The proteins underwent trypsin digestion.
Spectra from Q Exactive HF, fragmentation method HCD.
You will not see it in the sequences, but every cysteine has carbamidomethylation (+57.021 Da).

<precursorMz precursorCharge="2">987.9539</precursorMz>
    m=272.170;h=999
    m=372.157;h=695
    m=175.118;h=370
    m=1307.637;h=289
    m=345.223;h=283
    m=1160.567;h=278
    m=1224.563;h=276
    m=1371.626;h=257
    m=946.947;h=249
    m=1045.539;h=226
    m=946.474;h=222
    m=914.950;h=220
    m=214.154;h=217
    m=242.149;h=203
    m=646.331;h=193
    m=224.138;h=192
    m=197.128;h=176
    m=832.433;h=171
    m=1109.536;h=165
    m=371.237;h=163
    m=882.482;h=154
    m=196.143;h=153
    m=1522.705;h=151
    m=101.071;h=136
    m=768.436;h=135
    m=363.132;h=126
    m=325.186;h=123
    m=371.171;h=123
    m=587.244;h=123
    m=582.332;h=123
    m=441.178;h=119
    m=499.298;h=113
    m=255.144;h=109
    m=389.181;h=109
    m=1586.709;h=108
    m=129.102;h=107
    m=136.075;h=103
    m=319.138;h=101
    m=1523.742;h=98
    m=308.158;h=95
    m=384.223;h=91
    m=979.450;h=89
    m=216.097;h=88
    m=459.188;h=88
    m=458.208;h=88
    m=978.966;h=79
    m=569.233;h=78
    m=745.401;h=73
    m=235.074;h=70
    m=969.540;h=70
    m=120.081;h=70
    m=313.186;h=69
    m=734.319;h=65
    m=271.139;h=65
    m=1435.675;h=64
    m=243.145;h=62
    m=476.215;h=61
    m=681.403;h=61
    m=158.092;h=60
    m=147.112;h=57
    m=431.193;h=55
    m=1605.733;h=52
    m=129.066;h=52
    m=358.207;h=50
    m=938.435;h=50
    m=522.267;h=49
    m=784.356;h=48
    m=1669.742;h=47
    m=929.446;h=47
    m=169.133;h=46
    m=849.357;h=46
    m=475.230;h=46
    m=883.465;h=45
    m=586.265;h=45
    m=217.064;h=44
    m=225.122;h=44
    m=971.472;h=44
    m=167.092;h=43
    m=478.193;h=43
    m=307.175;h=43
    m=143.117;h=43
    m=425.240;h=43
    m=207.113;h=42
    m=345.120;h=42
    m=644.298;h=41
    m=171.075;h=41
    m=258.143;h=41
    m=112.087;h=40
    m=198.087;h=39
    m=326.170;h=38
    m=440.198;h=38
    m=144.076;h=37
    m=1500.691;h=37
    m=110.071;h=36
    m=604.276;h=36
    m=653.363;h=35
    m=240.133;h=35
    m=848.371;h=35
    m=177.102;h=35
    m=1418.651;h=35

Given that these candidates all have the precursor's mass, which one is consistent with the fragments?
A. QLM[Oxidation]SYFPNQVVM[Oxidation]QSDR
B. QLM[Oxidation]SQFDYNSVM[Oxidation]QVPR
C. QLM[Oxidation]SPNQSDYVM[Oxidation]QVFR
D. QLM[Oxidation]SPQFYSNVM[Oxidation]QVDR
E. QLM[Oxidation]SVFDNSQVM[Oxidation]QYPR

B = QLM[Oxidation]SQFDYNSVM[Oxidation]QVPR. Matched fragment ions of the b and y series: 6 for A, 16 for B, 5 for C, 5 for D and 6 for E.

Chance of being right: 0.99
Fragment assignments:
* 101.071 = a1
* 112.087 = Imm-R-NH3
* 120.081 = Imm-F
* 136.075 = Imm-Y
* 158.092 = y1-NH3
* 169.133 = internal VP-CO
* 175.118 = y1
* 197.128 = internal VP
* 198.087 = internal SQ-H2O
* 214.154 = a2
* 216.097 = internal SQ
* 217.064 = internal M[Oxidation]S-H2O
* 224.138 = b2-H2O
* 225.122 = b2-NH3
* 235.074 = internal M[Oxidation]S
* 242.149 = b2
* 255.144 = y2-NH3
* 272.170 = y2
* 325.186 = b3-CH4SO
* 345.120 = internal M[Oxidation]SQ-H2O
* 363.132 = internal M[Oxidation]SQ
* 371.171 = b3-H2O
* 371.237 = y3
* 372.157 = b3-NH3
* 389.181 = b3
* 458.208 = b4-H2O
* 459.188 = b4-NH3
* 476.215 = b4
* 478.193 = internal SQFD
* 499.298 = y4
* 582.332 = y5-CH4SO
* 586.265 = b5-H2O
* 587.244 = b5-NH3
* 604.276 = b5
* 646.331 = y5
* 681.403 = y6-CH4SO
* 734.319 = b6-NH3
* 745.401 = y6
* 768.436 = y7-CH4SO
* 832.433 = y7
* 929.446 = y8-NH3
* 946.474 = y8
* 1045.539 = y9-CH4SO
* 1109.536 = y9
* 1160.567 = y10-CH4SO
* 1224.563 = y10
* 1307.637 = y11-CH4SO
* 1371.626 = y11
* 1586.709 = y13